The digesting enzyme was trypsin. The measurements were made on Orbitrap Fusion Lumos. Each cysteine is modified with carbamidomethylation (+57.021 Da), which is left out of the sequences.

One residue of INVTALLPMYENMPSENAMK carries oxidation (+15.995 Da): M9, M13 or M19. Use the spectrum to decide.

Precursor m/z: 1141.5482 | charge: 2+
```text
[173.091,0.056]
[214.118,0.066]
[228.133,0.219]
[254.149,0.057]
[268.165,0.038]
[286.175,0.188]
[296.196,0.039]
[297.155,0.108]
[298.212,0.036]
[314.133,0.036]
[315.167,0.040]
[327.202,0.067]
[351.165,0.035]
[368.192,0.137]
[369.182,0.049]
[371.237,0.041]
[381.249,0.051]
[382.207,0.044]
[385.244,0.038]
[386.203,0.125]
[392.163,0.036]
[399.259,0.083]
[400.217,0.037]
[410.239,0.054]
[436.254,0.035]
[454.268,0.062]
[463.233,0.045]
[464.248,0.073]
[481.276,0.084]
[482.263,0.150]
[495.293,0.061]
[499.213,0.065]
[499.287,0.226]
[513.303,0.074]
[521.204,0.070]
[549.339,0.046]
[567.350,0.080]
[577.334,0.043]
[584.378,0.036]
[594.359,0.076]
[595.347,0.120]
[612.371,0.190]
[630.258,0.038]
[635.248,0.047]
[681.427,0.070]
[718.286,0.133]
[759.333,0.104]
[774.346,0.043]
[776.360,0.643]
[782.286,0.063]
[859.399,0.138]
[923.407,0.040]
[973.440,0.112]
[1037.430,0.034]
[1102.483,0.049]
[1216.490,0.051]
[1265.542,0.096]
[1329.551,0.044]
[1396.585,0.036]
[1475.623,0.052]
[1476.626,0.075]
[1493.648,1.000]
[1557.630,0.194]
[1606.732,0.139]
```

M13 is the modified position, so the peptide reads INVTALLPMYENM[+15.9949]PSENAMK. Supporting ion data: y8 at 923.407, y9 at 1037.430 and y11 at 1329.551. Fit: M13, not M9. M13 accounts for y4 at 463.233 and y7 at 776.360, which M19 cannot do.

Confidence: very high
Fragment ions: 228.133 (b2), 268.165 (internal TAL-H2O), 286.175 (internal TAL), 297.155 (internal NVT-H2O), 298.212 (internal ALL), 314.133 (internal PSE), 315.167 (internal NVT), 327.202 (b3), 385.244 (internal VTAL), 386.203 (internal NVTA), 392.163 (internal PMY), 399.259 (internal TALL), 410.239 (b4-H2O), 463.233 (y4), 481.276 (b5-H2O), 482.263 (b5-NH3), 499.213 (internal PSENA), 499.287 (b5), 521.204 (internal PMYE), 584.378 (a6), 594.359 (b6-H2O), 595.347 (b6-NH3), 612.371 (b6), 630.258 (internal PSENAM), 635.248 (internal PMYEN), 759.333 (y7-NH3), 776.360 (y7), 782.286 (internal PMYENM[+15.9949]), 859.399 (y8-CH4SO), 923.407 (y8), 973.440 (y9-CH4SO), 1037.430 (y9), 1102.483 (y10-CH4SO), 1265.542 (y11-CH4SO), 1329.551 (y11), 1396.585 (y12-CH4SO), 1493.648 (y13-CH4SO), 1557.630 (y13), 1606.732 (y14-CH4SO)